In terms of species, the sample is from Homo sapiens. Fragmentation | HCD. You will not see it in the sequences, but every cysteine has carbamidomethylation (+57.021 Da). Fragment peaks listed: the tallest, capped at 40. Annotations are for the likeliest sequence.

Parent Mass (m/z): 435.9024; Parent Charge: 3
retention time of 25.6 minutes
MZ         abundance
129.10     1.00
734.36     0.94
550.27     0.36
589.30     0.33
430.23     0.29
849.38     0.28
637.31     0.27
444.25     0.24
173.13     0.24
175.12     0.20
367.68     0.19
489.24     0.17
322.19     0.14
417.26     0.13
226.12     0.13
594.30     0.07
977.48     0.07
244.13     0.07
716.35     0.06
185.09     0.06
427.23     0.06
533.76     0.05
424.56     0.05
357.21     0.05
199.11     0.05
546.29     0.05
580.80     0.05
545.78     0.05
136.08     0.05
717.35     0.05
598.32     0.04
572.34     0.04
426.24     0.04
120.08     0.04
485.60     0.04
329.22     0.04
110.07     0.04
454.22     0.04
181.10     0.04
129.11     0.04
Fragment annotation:
175.12 y1
322.19 y2
550.27 y4
637.31 y5
734.36 y6
367.68 y6++
849.38 y7
977.48 y8
489.24 y8++
545.78 y9++
589.30 y10++
329.22 b3
572.34 b5
716.35 y6-H2O
717.35 y6-NH3
199.11 b2-NH3
430.23 p-NH3+++
185.09 int(PS)
244.13 int(KD)
357.21 int(LKD)
444.25 int(SLKD)
120.08 imm. F
129.11 imm. R
546.29 y9++ isotope
Candidate peptides:
1. KSLKDPSNNFR: 0.99
Molecular formula: C56H92N18O18
Explained intensity: 66%
Protein: CASP8 and FADD-like apoptosis regulator (CFLAR, O15519)
Taxon: Homo sapiens
Residues whose order the peaks leave open: none